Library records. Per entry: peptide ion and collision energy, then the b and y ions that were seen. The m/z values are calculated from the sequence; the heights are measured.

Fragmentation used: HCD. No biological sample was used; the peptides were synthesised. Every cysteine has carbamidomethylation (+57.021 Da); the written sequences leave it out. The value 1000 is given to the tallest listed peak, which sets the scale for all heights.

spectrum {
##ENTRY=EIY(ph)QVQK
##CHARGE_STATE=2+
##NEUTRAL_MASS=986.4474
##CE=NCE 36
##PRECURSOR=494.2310
|ProductMz|height|ion|
|:-:|:-:|:-:|
|147.113|720|y1|
|243.134|60|b2|
|275.171|470|y2|
|374.240|540|y3|
|429.710|60|y6(2+)|
|502.298|170|y4|
|614.222|40|b4|
|745.328|1000|y5|
|858.412|40|y6|
}

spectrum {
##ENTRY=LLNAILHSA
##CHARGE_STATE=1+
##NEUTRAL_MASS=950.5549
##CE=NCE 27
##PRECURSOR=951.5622
|ProductMz|height|ion|
|:-:|:-:|:-:|
|227.175|50|b2|
|314.146|1000|y3|
|341.218|150|b3|
|412.255|780|b4|
|427.230|700|y4|
|525.340|710|b5|
|540.314|120|y5|
|611.351|80|y6|
|638.424|380|b6|
|725.394|170|y7|
|775.482|1000|b7|
|862.515|650|b8|
}

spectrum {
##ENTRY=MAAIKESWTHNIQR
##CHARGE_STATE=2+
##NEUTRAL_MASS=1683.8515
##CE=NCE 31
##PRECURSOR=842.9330
|ProductMz|height|ion|
|:-:|:-:|:-:|
|175.119|138|y1|
|203.085|207|b2|
|274.122|1000|b3|
|303.178|69|y2|
|387.206|138|b4|
|416.262|69|y3|
|530.305|138|y4|
|585.786|34|y9(2+)|
|644.344|207|b6|
|649.834|345|y10(2+)|
|667.363|207|y5|
|706.376|241|y11(2+)|
|731.376|69|b7|
|741.894|207|y12(2+)|
|768.411|276|y6|
|777.413|138|y13(2+)|
|954.490|241|y7|
|1041.522|586|y8|
|1155.562|69|b10|
|1170.565|828|y9|
|1298.660|552|y10|
|1411.744|69|y11|
|1510.747|34|b13|
}

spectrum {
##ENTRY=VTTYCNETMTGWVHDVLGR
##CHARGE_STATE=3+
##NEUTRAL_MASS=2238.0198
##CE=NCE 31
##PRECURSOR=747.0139
|ProductMz|height|ion|
|:-:|:-:|:-:|
|175.119|91|y1|
|201.123|318|b2|
|232.140|273|y2|
|345.224|318|y3|
|348.693|273|y6(2+)|
|398.227|91|y7(2+)|
|444.293|364|y4|
|519.778|136|y9(2+)|
|559.320|545|y5|
|570.301|273|y10(2+)|
|635.822|182|y11(2+)|
|686.346|409|y12(2+)|
|696.379|1000|y6|
|750.867|182|y13(2+)|
|795.447|591|y7|
|807.888|364|y14(2+)|
|887.904|591|y15(2+)|
|969.435|182|y16(2+)|
|981.526|227|y8|
|1019.959|91|y17(2+)|
|1038.548|591|y9|
|1139.596|636|y10|
|1270.636|318|y11|
|1371.684|318|y12|
|1500.726|45|y13|
|1614.769|91|y14|
}

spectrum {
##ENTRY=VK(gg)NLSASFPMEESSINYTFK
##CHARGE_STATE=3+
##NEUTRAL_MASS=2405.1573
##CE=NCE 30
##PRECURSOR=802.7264
|ProductMz|height|ion|
|:-:|:-:|:-:|
|147.113|170|y1|
|294.181|190|y2|
|342.214|70|b2|
|395.229|220|y3|
|407.725|90|b7(2+)|
|456.257|70|b3|
|529.785|70|b9(2+)|
|558.292|230|y4|
|569.341|120|b4|
|656.373|100|b5|
|672.335|420|y5|
|723.334|1000|y12(2+)|
|724.348|210|b12(2+)|
|727.410|150|b6|
|785.419|290|y6|
|796.869|70|y13(2+)|
|814.442|310|b7|
|872.451|390|y7|
|959.483|670|y8|
|961.510|600|b8|
|1088.526|440|y9|
|1189.603|50|b10|
|1217.568|490|y10|
|1348.609|260|y11|
|1445.662|350|y12|
}

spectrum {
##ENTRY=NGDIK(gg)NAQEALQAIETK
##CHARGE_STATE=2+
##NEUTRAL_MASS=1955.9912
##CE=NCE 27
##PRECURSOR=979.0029
|ProductMz|height|ion|
|:-:|:-:|:-:|
|147.113|80|y1|
|172.072|300|b2|
|248.160|490|y2|
|287.099|590|b3|
|377.203|670|y3|
|400.183|200|b4|
|490.287|340|y4|
|561.324|550|y5|
|642.321|490|b5|
|689.383|390|y6|
|756.363|180|b6|
|779.415|350|y13(2+)|
|802.467|250|y7|
|827.401|270|b7|
|835.957|230|y14(2+)|
|873.504|430|y8|
|893.471|150|y15(2+)|
|921.981|430|y16(2+)|
|955.459|160|b8|
|1002.547|420|y9|
|1130.605|410|y10|
|1155.539|140|b10|
|1201.642|560|y11|
|1315.685|1000|y12|
|1396.682|120|b12|
|1467.719|90|b13|
|1557.823|360|y13|
}